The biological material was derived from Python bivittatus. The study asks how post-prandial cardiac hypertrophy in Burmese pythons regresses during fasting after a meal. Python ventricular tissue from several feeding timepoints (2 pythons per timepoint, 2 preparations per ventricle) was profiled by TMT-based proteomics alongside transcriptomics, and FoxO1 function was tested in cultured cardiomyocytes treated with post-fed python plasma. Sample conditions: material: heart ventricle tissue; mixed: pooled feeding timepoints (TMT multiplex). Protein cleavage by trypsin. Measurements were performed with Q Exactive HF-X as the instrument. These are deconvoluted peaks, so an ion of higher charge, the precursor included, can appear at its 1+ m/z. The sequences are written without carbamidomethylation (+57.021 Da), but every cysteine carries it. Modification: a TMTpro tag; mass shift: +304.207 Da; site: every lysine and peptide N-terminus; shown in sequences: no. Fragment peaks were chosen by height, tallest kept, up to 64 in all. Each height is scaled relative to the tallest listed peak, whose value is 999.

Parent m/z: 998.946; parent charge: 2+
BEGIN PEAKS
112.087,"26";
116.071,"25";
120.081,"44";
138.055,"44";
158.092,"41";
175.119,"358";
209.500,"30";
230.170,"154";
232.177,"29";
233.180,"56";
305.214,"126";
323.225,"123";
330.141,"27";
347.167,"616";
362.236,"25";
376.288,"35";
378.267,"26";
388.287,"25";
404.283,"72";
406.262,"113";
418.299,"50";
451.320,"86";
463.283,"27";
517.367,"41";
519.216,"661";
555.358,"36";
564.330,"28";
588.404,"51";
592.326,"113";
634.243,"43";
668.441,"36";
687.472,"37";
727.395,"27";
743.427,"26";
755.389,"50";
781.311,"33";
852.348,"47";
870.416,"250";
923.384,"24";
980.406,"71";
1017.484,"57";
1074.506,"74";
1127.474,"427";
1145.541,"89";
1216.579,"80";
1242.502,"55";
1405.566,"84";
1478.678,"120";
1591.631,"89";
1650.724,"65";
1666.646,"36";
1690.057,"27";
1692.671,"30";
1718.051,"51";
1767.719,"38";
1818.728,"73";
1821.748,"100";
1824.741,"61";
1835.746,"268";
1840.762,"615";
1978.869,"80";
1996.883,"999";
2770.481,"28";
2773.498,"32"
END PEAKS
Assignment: TGEYDFGAAFDGDGDR - high, 99%
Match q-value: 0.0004 | Protein: Phosphoglucomutase-1 (PGM1, A0A9F2PLB6) | Protein positions: 278-293 | Species: Python bivittatus
Annotation: 175.119 is y1 +R; 347.167 is y3 +GD; 519.216 is y5 +GD; 634.243 is y6 +D; 781.311 is y7 +F; 852.348 is y8 +A; 923.384 is y9 +A; 980.406 is y10 +G; 1127.474 is y11 +F; 1242.502 is y12 +D; 1405.566 is y13 +Y; 1591.631 is y15 +GE; 406.262 is b1 +T; 463.283 is b2 +G; 592.326 is b3 +E; 755.389 is b4 +Y; 870.416 is b5 +D; 1017.484 is b6 +F; 1074.506 is b7 +G; 1145.541 is b8 +A; 1216.579 is b9 +A; 1478.678 is b11 +FD; 1650.724 is b13 +GD; 158.092 is y1-NH3; 330.141 is y3-NH3; 378.267 is a1; 564.330 is a3; 727.395 is a4; 1996.883 is parent; 112.087 is imm R-NH3; 120.081 is imm F; 305.214 is whole tag